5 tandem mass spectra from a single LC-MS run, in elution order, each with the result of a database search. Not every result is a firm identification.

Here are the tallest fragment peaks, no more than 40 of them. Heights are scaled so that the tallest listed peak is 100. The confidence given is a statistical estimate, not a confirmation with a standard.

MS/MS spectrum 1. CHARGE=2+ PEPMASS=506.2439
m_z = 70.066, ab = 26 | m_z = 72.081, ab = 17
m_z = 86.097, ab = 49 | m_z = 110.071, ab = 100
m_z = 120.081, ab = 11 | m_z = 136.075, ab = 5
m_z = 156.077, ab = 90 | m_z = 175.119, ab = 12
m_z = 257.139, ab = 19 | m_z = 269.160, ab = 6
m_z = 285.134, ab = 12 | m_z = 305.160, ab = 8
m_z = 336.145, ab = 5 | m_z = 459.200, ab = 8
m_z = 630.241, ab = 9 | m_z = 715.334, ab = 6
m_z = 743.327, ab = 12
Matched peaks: 156.077 is y1 +H; 269.160 is y2 +I; 285.134 is b2 +HF; 630.241 is b6; 743.327 is b7 +L; 257.139 is a2; 715.334 is a7; 86.097 is imm. L/I; 110.071 is imm. H; 120.081 is imm. F
Candidate: HFC[Carbamidomethyl]GGALIH 0.98
Mods: carbamidomethylation on C3; Matched intensity: 80%; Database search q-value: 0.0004

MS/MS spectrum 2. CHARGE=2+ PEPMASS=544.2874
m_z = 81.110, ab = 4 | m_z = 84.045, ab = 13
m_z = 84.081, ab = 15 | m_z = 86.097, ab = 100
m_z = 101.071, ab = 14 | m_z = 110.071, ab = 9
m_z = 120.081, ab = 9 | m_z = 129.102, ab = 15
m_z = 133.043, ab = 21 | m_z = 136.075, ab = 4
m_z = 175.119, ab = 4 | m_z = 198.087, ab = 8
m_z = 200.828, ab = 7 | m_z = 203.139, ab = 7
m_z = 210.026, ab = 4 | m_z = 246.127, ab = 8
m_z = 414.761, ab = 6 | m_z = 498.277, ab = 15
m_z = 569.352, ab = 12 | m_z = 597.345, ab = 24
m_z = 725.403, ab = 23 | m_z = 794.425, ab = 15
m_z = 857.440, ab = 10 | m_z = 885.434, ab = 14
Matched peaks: 203.139 is y2 +LA; 498.277 is b5; 597.345 is b6 +V; 725.403 is b7 +Q; 885.434 is b8 +C[Carbamidomethyl]; 569.352 is a6; 857.440 is a8; 84.045 is imm. Q-NH3; 86.097 is imm. L/I; 101.071 is imm. Q; 133.043 is imm. C(cam)
Candidate: RLGNGVQC[Carbamidomethyl]LA 0.85
Mods: carbamidomethylation on C8; Matched intensity: 70%; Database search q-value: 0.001

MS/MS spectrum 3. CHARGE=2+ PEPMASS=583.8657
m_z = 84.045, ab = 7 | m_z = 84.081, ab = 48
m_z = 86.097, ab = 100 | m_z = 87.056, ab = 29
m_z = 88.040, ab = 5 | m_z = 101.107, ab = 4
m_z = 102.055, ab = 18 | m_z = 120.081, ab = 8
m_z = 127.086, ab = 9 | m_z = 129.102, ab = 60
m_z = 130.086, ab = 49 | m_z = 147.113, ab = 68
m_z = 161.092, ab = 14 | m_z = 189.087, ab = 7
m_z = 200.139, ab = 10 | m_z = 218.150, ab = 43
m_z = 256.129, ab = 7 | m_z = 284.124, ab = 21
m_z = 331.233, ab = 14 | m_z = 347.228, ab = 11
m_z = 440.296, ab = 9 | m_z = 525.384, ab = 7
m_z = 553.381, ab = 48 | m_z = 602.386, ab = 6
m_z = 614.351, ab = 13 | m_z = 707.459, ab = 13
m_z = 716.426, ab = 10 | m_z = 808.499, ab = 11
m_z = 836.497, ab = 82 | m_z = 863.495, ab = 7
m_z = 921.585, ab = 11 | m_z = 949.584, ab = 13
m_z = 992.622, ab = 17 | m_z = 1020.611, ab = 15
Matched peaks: none
Candidate: unassigned

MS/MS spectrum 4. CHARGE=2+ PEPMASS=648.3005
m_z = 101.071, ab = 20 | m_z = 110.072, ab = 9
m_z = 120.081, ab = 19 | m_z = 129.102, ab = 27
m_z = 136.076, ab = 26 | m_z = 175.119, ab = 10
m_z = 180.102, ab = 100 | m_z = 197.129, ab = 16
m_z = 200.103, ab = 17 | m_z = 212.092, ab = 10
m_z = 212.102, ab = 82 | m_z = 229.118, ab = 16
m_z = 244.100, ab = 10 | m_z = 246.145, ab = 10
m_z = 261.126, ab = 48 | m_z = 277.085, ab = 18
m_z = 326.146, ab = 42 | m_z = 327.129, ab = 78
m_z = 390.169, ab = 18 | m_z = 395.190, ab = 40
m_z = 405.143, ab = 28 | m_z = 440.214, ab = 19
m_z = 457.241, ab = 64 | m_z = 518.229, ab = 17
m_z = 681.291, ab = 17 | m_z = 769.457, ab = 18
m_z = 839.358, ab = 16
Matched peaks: 246.145 is y2 +NI; 457.241 is y4 +PN; 261.126 is b2 +LM[Oxidation]; 390.169 is b3 +E; 518.229 is b4 +Q; 681.291 is b5 +Y; 839.358 is b7 +GT; 229.118 is y2-NH3; 440.214 is y4-NH3; 197.129 is b2-CH4SO; 326.146 is internal PNN; 405.143 is internal M[Oxidation]EQ; 101.071 is imm. Q; 136.076 is imm. Y
Candidate: LM[Oxidation]EQYGTPNNI 0.99
Mods: oxidation on M2; Matched intensity: 45%; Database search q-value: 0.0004

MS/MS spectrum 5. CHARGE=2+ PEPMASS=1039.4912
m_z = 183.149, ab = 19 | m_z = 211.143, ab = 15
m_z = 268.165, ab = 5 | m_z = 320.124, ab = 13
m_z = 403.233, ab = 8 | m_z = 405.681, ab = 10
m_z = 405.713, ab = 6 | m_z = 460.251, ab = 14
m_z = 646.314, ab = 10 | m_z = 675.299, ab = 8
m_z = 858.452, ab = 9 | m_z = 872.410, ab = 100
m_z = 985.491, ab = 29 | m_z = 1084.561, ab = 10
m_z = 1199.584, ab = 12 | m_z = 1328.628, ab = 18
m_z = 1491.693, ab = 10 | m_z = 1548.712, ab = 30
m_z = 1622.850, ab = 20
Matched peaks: 460.251 is y4; 646.314 is y6 +AD; 872.410 is y8 +PE; 985.491 is y9 +I; 1084.561 is y10 +V; 1199.584 is y11 +D; 1328.628 is y12 +E; 1491.693 is y13 +Y; 1548.712 is y14 +G; 320.124 is b3 +FGD; 183.149 is internal PL-CO; 211.143 is internal PL; 268.165 is internal PLG; 675.299 is internal PLGYED
Candidate: FGDPLGYEDVIPEADREGV 0.99
Mods: none; Matched intensity: 84%; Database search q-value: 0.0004

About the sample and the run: This one is from Homo sapiens. Conditions of this sample: material: neutrophil extracellular trap proteins (nuclease-released); treatment: PMA (phorbol 12-myristate 13-acetate); dose: 50 nM; time: 4 h stimulation; medium: RPMI 1640 with 2% human AB serum. Enzyme: trypsin. Analysis was carried out on Q Exactive.